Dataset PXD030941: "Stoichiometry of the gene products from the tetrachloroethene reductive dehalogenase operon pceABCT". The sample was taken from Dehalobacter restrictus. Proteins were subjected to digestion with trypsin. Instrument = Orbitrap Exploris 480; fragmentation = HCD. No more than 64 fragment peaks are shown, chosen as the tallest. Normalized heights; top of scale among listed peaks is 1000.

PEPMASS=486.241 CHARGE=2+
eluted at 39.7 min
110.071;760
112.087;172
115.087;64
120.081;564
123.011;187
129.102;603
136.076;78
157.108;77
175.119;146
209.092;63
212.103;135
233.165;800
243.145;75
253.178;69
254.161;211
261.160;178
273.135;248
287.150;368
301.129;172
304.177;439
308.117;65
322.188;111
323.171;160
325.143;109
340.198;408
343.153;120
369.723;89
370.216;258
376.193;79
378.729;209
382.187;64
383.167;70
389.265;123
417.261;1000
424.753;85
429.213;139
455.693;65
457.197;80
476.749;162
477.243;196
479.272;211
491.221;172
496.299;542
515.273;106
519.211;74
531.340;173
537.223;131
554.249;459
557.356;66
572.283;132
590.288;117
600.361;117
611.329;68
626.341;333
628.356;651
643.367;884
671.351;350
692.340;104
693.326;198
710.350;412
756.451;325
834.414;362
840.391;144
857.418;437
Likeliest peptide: HYVYAYR [fairly high]
Intensity explained: 16%; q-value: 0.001; Protein: YigZ family protein (GQ588_06480, A0A857DHD5); Organism: Dehalobacter restrictus
Explained peaks:
  110.071 H immonium
  112.087 R-NH3 immonium
  136.076 Y immonium
  157.108 y1-H2O
  175.119 y1
  273.135 a2
  301.129 b2
  382.187 b3-H2O
  572.283 y4
  671.351 y5
  834.414 y6